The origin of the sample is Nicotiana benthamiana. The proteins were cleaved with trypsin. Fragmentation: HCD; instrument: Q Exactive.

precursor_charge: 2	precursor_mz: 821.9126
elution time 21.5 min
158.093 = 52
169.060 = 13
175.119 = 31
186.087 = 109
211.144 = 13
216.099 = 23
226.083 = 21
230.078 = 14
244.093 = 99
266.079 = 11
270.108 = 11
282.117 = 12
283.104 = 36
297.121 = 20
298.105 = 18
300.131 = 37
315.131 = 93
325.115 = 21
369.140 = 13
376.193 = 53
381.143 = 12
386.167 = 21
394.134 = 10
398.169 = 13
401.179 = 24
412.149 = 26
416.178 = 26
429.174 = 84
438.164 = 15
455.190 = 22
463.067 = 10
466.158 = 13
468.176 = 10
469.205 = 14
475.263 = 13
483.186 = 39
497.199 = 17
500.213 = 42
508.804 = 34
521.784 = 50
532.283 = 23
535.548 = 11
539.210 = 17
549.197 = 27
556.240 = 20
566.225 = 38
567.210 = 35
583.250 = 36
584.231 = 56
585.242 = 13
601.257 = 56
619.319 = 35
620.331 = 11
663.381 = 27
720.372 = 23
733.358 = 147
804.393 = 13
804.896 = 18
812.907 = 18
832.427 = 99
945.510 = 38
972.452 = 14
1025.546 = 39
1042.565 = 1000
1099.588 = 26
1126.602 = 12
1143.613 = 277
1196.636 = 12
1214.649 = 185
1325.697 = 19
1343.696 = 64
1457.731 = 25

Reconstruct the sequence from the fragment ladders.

The precursor at m/z 821.9126 with charge 2+ has a neutral mass of 1641.811 Da.

In the y series, reading runs from the C-terminus and begins at water plus a proton (19.018):
y1 175.119: +156.101 = R
y(n) 376.193: +201.074 = perhaps N + S (order unknown)
y(n) 475.263: +99.070 = V
y(n) 532.283: +57.020 = G
y(n) 619.319: +87.036 = S
y(n) 733.358: +114.039 = N
y(n) 832.427: +99.069 = V
y(n) 945.510: +113.083 = L/I
y(n) 1042.565: +97.055 = P
y(n) 1143.613: +101.048 = T
y(n) 1214.649: +71.036 = A
y(n) 1343.696: +129.047 = E
y(n) 1457.731: +114.035 = N
Beyond the last y ion, up to the whole peptide (MH+): 185.09 = perhaps A + N, or G + Q (order unknown)

b series read N-terminus first; origin at a proton (1.007):
b2 186.087: +185.080 = perhaps A + N, or G + Q (order unknown)
b3 300.131: +114.044 = N
b4 429.174: +129.043 = E
b5 500.213: +71.039 = A
b6 601.257: +101.044 = T

Putting the steps together: <gap 185.080>NEATPLVNSGV<gap 201.074>R. This is not a full sequence. I and L are not distinguished.

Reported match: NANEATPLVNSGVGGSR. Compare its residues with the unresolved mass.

NA weighs 185.080, for the gap of 185.080.
GGS weighs 201.075, for the gap of 201.074.
Its calculated mass is 1641.807 Da, and the precursor gives 1641.811.

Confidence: 0.99
Marked peaks: [(175.119, "y1 +R"), (376.193, "y4 +GGS"), (475.263, "y5 +V"), (532.283, "y6 +G"), (619.319, "y7 +S"), (733.358, "y8 +N"), (832.427, "y9 +V"), (945.510, "y10 +L"), (1042.565, "y11 +P"), (521.784, "y11^2"), (1143.613, "y12 +T"), (1214.649, "y13 +A"), (1343.696, "y14 +E"), (1457.731, "y15 +N"), (186.087, "b2 +NA"), (300.131, "b3 +N"), (429.174, "b4 +E"), (500.213, "b5 +A"), (601.257, "b6 +T"), (1025.546, "y11-NH3"), (1196.636, "y13-H2O"), (720.372, "y15-H2O^2"), (169.060, "b2-NH3"), (282.117, "b3-H2O"), (283.104, "b3-NH3"), (412.149, "b4-NH3"), (483.186, "b5-NH3"), (583.250, "b6-H2O"), (584.231, "b6-NH3"), (158.093, "a2"), (401.179, "a4"), (812.907, "precursor-H2O^2"), (211.144, "int PL"), (216.099, "int NE-CO"), (226.083, "int NE-H2O"), (244.093, "int NE"), (297.121, "int ANE-H2O"), (315.131, "int ANE"), (386.167, "int ANEA"), (416.178, "int NEAT")]